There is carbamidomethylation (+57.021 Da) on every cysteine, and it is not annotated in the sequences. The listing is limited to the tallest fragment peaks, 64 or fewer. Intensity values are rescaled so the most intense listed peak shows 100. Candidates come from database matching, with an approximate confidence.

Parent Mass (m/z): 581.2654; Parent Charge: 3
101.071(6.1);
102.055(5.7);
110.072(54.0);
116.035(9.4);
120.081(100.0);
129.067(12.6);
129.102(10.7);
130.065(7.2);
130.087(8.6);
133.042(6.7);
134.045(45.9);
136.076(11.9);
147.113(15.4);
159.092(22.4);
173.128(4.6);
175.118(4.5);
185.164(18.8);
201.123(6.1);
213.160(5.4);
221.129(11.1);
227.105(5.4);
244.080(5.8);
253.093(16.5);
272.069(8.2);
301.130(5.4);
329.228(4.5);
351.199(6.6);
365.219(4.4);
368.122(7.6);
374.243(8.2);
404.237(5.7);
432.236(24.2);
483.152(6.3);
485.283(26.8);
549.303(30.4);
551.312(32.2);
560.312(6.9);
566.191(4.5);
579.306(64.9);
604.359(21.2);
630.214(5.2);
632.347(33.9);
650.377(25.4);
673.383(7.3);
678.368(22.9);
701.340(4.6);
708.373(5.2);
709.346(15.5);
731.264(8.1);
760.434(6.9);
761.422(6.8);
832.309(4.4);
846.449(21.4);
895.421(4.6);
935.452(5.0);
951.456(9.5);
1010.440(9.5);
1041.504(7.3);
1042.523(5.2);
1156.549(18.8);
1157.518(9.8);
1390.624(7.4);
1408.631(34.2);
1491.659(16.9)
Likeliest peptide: RGFAFVTFDDHDTVD (firm, 99%)
Elemental formula: C78H108N20O26
Monoisotopic mass: 1740.7744 Da
Share of listed intensity explained: 52%
Peptide ends: one end was not made by the enzyme
Residues whose order the peaks leave open: R1-A4, T7-D9, H11-D12, T13-V14
Identified fragments:
ion	m/z
imm(H)	110.072
y1-H2O	116.035
imm(F)	120.081
y1	134.045
internal-VT-CO	173.128
internal-VT	201.123
internal-DH	253.093
internal-DDH	368.122
b4	432.236
a5	551.312
b5	579.306
a6	650.377
b6	678.368
b9	1041.504
b10	1156.549
b12-H2O	1390.624
b12	1408.631
b13-H2O	1491.659

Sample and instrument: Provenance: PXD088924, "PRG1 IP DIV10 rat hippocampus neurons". Source organism: Rattus norvegicus. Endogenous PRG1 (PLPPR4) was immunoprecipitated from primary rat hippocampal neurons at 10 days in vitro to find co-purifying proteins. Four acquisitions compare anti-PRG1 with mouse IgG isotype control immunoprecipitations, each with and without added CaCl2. Conditions of this sample: material: primary hippocampal neurons, immunoprecipitate; time: 10 days in vitro. Proteins were subjected to digestion with trypsin. Mass spectrometer used: Q Exactive HF-X. Note that fragments of known charge are reported as if singly charged.